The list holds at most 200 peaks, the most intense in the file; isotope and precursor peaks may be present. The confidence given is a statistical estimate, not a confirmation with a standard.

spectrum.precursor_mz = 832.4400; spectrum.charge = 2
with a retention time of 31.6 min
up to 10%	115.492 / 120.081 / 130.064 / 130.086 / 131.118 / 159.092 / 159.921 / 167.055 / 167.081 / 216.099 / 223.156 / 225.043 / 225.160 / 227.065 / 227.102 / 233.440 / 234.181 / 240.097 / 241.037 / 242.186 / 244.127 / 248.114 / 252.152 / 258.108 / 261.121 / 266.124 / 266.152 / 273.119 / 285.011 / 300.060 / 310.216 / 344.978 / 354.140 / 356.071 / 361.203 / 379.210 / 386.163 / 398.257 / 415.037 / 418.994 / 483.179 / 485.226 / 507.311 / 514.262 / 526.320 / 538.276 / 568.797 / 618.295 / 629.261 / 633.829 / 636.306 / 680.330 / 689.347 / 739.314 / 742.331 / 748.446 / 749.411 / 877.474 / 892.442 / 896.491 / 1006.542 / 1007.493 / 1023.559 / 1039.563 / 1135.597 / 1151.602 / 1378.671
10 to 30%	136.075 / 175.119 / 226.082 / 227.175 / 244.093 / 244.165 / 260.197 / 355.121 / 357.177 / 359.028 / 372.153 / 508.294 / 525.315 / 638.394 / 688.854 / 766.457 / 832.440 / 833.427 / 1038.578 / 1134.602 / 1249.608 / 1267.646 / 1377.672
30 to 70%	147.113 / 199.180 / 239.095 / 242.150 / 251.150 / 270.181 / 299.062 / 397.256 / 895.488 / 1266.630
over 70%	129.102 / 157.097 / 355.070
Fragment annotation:
y_1+ +K	147.113
y_2+ +L	260.197
y_3+ +H	397.256
y_4+ +Q	525.315
y_5+ +I	638.394
y_6+ +Q	766.457
y_8+ +QE	1023.559
y_10++ +DQ	633.829
b_1+ +[Carbamyl]-L	157.097
b_2+ +I	270.181
y_1-NH3+	130.086
y_11-NH3+	1377.672
y_11-H2O++	688.854
y_11-NH3++	689.347
b_10-H2O+	1249.608
a_1+	129.102
a_2+	242.186
precursor++	832.440
internal QD-CO	216.099
internal HL-CO	223.156
internal QE-H2O	240.097
internal IQ	242.150
internal QD	244.093
internal HL	251.150
internal QE	258.108
internal QH	266.124
internal IQD	357.177
internal QDQ	372.153
internal IQH	379.210
internal HL iso1	252.152
y_3+ iso1	398.257
y_4+ iso1	526.320
y_11-NH3+ iso1	1378.671
Match: [Carbamyl]-LIQDQQEQIQHLK
Reliability: 99%
Chemical formula: C71H118N22O24
Monoisotopic mass: 1662.8689 Da
Bond coverage: 10 of 12
Organism: Homo sapiens
Neutral mass: 1662.865 Da
Residues the ladder does not order: D4-Q5, Q6-E7

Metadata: Derived from Homo sapiens. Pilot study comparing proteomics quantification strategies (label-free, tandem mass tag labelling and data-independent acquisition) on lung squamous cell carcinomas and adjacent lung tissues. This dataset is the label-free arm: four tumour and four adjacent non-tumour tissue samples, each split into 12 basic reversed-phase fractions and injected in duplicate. The sample: material: lung tissue; clinical group: lung squamous cell carcinoma tumor; method: label-free LC-MS/MS, Q Exactive, basic reversed-phase fractionation; fraction: bRPLC fraction 10. Proteins were subjected to digestion with trypsin. Spectra were acquired by HCD fragmentation.